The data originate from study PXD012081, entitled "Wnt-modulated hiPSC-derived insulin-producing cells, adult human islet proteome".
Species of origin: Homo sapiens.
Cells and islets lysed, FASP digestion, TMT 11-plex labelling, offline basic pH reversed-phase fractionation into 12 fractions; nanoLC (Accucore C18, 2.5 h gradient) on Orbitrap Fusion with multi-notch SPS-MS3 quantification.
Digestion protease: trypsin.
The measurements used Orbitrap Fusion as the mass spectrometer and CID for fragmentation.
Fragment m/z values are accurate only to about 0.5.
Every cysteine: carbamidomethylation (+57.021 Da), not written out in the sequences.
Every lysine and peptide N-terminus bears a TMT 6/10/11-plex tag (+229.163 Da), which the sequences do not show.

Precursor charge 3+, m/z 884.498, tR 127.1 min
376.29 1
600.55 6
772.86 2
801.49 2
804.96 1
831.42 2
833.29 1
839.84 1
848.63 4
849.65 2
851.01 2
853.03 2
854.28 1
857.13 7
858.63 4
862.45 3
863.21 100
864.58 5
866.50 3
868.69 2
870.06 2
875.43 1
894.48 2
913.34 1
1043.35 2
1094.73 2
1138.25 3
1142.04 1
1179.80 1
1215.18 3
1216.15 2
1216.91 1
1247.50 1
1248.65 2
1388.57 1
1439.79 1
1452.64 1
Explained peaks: y9++ at 600.55 | y19++ at 1094.73 | y20++ at 1138.25 | b6+ at 864.58
Interpretation: M[+15.9949]SSALESVTVSDRPLGVSITK, high
Formula: C108[13C]8H201N27[15N]2O38S
Share of listed intensity explained: 9%
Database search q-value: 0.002
Protein: Cyclic AMP-dependent transcription factor ATF-3 (ATF3, P18847)
Residues: 58-78
Order not fixed by the main ion series: S3-E6, S7-D12, R13-K21